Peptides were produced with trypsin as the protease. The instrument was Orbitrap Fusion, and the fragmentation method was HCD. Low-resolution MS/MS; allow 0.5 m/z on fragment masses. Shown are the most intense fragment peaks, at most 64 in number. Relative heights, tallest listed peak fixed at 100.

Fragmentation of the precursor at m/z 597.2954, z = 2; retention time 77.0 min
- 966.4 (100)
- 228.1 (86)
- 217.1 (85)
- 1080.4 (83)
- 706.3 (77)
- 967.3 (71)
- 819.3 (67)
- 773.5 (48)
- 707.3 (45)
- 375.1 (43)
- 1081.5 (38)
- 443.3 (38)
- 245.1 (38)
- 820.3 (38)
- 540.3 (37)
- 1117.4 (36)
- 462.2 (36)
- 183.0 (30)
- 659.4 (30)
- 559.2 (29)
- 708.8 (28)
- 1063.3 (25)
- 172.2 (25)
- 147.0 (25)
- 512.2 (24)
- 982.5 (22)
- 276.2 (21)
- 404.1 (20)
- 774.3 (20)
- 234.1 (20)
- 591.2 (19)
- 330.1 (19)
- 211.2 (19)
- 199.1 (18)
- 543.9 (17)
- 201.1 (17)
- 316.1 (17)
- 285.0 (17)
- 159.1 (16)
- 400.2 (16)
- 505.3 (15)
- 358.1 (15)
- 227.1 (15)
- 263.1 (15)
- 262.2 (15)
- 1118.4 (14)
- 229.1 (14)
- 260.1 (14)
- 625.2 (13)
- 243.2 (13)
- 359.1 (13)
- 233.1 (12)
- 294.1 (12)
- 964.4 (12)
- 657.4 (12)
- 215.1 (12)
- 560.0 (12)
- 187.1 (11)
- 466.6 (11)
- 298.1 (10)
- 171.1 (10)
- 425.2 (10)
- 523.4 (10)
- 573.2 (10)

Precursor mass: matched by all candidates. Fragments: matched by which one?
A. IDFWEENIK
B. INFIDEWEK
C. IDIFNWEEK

B fits best. Series b and y, matched ions: 6 for A, 11 for B and 6 for C.

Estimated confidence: almost certain
What each peak is:
966.4  y_7
228.1  b_2
1080.4  y_8
706.3  y_5
967.3  y_7 iso1
819.3  y_6
707.3  y_5 iso1
375.1  b_3
1081.5  y_8 iso1
820.3  y_6 iso1
462.2  y_3
147.0  y_1
276.2  y_2
591.2  y_4
159.1  imm. W
358.1  b_3-NH3
573.2  y_4-H2O